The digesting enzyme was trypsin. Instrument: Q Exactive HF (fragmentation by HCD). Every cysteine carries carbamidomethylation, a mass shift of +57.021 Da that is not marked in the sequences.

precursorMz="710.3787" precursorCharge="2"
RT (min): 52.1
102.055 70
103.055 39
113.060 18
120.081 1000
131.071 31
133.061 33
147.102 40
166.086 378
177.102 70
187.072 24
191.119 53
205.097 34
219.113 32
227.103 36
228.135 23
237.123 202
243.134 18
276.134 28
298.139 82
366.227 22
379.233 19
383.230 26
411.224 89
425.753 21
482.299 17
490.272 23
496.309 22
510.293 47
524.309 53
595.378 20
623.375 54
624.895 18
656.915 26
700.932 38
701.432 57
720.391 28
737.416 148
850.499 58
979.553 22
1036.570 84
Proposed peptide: LPEALVNIEGFAF
ID confidence: 99%
PTMs: none; Elemental formula: C68H102N14O19; Calculated monoisotopic mass: 1418.7446 Da; Precursor error: -1.2 ppm; Intensity explained: 85%; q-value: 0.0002; Residues the ladder does not order: L1-A4
Assigned peaks: 102.055 = immonium E, 120.081 = immonium F, 166.086 = y1, 177.102 = internal-GF-28, 187.072 = internal-EG, 205.097 = internal-GF, 219.113 = y2-18, 227.103 = internal-PE, 228.135 = internal-NI, 237.123 = y2, 243.134 = internal-IE, 276.134 = internal-GFA, 298.139 = internal-PEA, 383.230 = a4, 411.224 = b4, 496.309 = a5, 510.293 = internal-PEALV, 524.309 = b5, 595.378 = a6, 623.375 = b6, 720.391 = b7-17, 737.416 = b7, 850.499 = b8, 979.553 = b9, 1036.570 = b10